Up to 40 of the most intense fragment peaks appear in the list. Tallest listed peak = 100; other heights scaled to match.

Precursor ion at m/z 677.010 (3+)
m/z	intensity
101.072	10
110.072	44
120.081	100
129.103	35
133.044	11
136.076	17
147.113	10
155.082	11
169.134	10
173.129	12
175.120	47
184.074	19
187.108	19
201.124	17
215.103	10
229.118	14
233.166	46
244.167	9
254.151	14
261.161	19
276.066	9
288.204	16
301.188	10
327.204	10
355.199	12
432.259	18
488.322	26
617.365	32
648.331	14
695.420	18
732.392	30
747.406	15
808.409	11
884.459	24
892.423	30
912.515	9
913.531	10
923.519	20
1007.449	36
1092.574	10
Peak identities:
m/z 175.120: y1
m/z 288.204: y2
m/z 488.322: y4
m/z 617.365: y5
m/z 732.392: y6
m/z 892.423: y7
m/z 1007.449: y8
m/z 355.199: b4
m/z 923.519: b10
m/z 327.204: a4
m/z 254.151: PGV internal
m/z 133.044: C(cam) immonium
Sequences that fit:
- TPGVIGGLLDVDC[Carbamidomethyl]DESIIR (90%)
PTMs: carbamidomethylation on C13 | Calculated monoisotopic mass: 2028.0198 Da | Backbone bonds with an ion: 9 of 18 | Protein: Clathrin heavy chain (NCU02510, Q7SHV2) | Taxon: Neurospora crassa | Observed mass: 2028.008 Da | Order taken from the database: T1-V4, I5-D10, S16-I17

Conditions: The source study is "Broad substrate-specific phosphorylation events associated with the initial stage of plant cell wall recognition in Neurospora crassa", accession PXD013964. Biological source: Neurospora crassa. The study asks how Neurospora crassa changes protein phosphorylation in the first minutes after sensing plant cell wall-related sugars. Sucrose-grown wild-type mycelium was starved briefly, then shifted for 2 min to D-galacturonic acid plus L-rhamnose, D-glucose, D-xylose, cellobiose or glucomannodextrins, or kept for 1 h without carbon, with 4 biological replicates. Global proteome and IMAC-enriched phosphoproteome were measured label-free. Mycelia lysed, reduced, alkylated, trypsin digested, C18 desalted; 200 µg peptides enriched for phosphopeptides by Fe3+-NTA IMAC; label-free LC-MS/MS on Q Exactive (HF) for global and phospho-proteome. enzyme=trypsin.